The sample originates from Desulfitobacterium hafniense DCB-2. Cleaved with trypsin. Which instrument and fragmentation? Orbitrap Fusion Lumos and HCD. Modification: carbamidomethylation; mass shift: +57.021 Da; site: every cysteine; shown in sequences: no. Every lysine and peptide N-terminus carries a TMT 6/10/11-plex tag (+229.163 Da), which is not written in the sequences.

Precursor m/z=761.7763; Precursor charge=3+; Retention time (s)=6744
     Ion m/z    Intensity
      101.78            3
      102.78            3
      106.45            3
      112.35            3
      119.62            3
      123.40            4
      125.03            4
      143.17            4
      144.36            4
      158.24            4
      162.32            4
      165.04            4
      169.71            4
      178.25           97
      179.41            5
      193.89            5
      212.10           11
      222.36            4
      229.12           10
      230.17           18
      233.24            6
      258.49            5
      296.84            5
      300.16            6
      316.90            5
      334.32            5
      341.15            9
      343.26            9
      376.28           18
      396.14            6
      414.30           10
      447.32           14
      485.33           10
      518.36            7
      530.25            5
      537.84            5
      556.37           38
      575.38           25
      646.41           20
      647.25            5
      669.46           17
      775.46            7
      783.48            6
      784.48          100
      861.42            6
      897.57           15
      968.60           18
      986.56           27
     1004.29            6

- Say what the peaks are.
  212.10: int. PN, 229.12: int. ID, 230.17: cleaved tag, 300.16: int. AID, 341.15: int. EPN, 343.26: b1+, 376.28: y1+, 414.30: b2+, 447.32: y2+, 485.33: b3+, 518.36: y3+, 556.37: b4+, 575.38: y4+, 646.41: y5+, 669.46: b5+, 775.46: y6+, 784.48: b6+, 897.57: b7+, 968.60: b8+, 986.56: y8+

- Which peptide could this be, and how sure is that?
  IAAAIDIALSEPNEAGAAK
Confidence: 99%
Other contenders: none in contention

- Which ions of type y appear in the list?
  y1, y2, y3, y4, y5, y6 and y8.

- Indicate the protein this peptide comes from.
  Serine hydroxymethyltransferase (glyA, B8FZ69), residues 380 to 398.

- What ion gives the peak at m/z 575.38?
  m/z 575.38 is due to y4+, that is, the last 4 residues (GAAK), charge 1+.